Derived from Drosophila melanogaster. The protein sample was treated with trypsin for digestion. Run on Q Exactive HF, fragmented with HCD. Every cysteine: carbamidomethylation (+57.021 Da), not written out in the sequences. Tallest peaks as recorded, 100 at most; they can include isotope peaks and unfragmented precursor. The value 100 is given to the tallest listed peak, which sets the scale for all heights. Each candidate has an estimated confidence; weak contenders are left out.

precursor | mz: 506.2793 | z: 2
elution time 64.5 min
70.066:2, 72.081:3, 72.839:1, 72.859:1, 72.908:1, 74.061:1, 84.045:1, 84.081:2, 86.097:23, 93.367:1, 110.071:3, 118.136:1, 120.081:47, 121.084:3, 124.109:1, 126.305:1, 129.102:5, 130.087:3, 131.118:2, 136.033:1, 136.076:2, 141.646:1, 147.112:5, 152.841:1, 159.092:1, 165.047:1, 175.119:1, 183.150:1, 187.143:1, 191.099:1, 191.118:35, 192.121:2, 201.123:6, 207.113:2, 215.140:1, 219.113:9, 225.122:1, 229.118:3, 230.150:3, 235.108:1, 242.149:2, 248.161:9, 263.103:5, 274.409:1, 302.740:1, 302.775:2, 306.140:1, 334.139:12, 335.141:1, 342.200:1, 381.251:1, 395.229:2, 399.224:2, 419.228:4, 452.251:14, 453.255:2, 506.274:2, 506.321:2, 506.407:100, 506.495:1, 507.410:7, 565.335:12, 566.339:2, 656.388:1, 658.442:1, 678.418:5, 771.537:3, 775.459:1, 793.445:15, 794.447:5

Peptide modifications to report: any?
No, none to report.

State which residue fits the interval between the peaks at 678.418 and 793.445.
Measured gap 115.027 versus residue mass 115.027: a match to aspartate (D).

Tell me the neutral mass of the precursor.
1010.544 Da, where the mass equals 2 times (m/z − 1.00728).

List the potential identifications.
AFDILGFTK
Posterior probability: 0.99

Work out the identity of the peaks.
74.061: imm(T) | 84.081: imm(K-NH3) | 86.097: imm(L/I) | 120.081: imm(F) | 121.084: imm(F) iso1 | 129.102: y1-H2O | 130.087: y1-NH3 | 147.112: y1 | 191.118: a2 | 192.121: a2 iso1 | 201.123: internal DI-CO | 219.113: b2 | 229.118: internal DI | 230.150: y2-H2O | 235.108: internal FD-CO | 248.161: y2 | 263.103: internal FD | 334.139: b3 | 335.141: b3 iso1 | 342.200: internal DIL | 395.229: y3 | 399.224: internal DILG | 419.228: internal LGFT | 452.251: y4 | 453.255: y4 iso1 | 565.335: y5 | 566.339: y5 iso1 | 678.418: y6 | 793.445: y7 | 794.447: y7 iso1